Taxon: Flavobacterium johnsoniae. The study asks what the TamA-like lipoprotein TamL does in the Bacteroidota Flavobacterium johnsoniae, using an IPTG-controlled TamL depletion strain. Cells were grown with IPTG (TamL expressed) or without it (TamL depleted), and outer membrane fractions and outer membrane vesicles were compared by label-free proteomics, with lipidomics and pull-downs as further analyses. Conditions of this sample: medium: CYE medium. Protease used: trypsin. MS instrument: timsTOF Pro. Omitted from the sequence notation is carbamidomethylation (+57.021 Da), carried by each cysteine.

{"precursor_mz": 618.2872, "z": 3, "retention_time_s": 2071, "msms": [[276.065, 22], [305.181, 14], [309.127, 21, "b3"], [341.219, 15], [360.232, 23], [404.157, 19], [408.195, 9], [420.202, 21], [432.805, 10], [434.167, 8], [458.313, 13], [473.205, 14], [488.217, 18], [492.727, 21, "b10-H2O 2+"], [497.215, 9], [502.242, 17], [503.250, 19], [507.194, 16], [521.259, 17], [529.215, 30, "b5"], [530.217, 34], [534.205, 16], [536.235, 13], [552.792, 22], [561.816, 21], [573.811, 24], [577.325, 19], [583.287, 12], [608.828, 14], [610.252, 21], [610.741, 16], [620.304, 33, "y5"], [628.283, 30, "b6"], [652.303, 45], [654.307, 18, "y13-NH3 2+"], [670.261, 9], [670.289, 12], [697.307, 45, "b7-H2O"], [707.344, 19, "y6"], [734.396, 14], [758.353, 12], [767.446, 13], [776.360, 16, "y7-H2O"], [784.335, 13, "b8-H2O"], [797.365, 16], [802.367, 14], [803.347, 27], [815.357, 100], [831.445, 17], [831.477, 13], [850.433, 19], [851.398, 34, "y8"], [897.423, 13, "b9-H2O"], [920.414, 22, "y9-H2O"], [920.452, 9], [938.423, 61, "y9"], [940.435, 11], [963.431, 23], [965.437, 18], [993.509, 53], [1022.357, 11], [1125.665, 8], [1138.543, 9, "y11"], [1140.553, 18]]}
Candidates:
1. HGNYGVSSISGSSNVMEK, 90%
PTMs: none | Calculated mass: 1851.8421 Da | Error: -1.3 ppm | Explained intensity: 29% | Bonds covered: 8 of 17 | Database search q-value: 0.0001 | From protein: Anthranilate phosphoribosyltransferase (trpD, A5FA70) | Species: Flavobacterium johnsoniae | Residues whose order the peaks leave open: H1-N3, Y4-G5, S8-I9, G11-S12, N14-K18